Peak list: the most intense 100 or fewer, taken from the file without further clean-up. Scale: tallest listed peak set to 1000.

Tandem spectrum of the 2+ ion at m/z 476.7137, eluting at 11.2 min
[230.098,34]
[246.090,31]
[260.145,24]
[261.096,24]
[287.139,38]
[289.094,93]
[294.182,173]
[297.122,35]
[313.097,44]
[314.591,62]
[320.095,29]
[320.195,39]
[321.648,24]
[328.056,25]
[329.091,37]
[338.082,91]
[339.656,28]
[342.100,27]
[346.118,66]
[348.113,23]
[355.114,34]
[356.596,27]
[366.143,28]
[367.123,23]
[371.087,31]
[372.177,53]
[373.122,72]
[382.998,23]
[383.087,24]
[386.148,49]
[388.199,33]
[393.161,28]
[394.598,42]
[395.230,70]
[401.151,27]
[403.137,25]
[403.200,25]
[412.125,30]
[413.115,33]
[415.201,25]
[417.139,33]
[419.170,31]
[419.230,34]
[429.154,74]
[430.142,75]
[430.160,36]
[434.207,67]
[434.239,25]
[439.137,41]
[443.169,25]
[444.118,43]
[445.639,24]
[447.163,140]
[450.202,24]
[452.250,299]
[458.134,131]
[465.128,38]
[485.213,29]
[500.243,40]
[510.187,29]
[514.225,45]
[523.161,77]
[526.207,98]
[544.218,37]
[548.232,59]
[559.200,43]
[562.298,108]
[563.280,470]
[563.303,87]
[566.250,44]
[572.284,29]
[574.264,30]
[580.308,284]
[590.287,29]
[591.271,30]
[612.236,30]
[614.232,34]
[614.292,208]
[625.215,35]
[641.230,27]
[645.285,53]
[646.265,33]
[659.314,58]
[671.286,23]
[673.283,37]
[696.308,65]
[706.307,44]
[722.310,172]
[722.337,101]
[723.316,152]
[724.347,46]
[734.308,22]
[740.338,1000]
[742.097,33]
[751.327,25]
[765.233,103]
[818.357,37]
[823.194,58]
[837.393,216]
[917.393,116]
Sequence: DPC(cam)QGTFK [high, 99%]
Modifications: carbamidomethylation on C3 | Chemical formula: C40H61N11O14S | Error: +0.9 ppm | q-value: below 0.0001 | Source protein: L-rhamnose-binding lectin SML-like (LOC116040852, A0A8C9X4B0) | Location: 103-110 | Observed mass: 951.413 Da | Stretches of unproven order: F7-K8
Annotation: 294.182 -> y(2)+ +FK, 395.230 -> y(3)+ +T, 452.250 -> y(4)+ +G, 580.308 -> y(5)+ +Q, 740.338 -> y(6)+ +C(cam), 837.393 -> y(7)+ +P, 373.122 -> b(3)+ +DPC(cam), 434.239 -> y(4)-H2O+, 562.298 -> y(5)-H2O+, 563.280 -> y(5)-NH3+, 722.337 -> y(6)-H2O+, 641.230 -> b(6)-H2O+, 346.118 -> internal C(cam)QG, 386.148 -> internal PC(cam)Q, 434.207 -> internal QGTF, 443.169 -> internal PC(cam)QG, 447.163 -> internal C(cam)QGT, 544.218 -> internal PC(cam)QGT

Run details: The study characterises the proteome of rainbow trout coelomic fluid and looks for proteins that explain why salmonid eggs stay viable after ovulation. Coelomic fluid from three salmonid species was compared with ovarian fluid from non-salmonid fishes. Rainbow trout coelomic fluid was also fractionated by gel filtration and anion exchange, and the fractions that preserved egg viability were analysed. Cleavage enzyme: trypsin. The instrument in this experiment was timsTOF Pro.